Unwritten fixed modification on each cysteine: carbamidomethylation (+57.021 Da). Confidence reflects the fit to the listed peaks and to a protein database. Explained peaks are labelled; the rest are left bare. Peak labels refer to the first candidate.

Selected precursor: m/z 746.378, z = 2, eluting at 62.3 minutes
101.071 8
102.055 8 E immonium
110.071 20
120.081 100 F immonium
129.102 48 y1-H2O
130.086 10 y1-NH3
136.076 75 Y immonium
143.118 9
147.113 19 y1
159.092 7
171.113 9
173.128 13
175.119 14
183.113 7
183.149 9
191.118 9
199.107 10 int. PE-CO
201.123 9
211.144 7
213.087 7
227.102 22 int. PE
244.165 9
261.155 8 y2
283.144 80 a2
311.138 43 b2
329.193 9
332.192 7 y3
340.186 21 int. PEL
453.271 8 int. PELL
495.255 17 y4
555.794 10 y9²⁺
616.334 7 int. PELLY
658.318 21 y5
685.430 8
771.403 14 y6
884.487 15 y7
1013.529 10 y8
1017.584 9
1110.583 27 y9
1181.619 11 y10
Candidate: FYAPELLYYANK, probability 0.99
Mods: none
Chemical formula: C74H102N14O19
Calculated mass: 1490.7446 Da
Share of listed intensity explained: 78%
Protein: Albumin (ALB, P02769)
Species: Bos taurus
Neutral mass: 1490.741 Da

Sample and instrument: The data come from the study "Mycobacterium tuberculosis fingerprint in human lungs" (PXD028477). The study's record names Homo sapiens and Mycobacterium tuberculosis H37Rv. Protease used: trypsin. Source instrument: Q Exactive HF-X.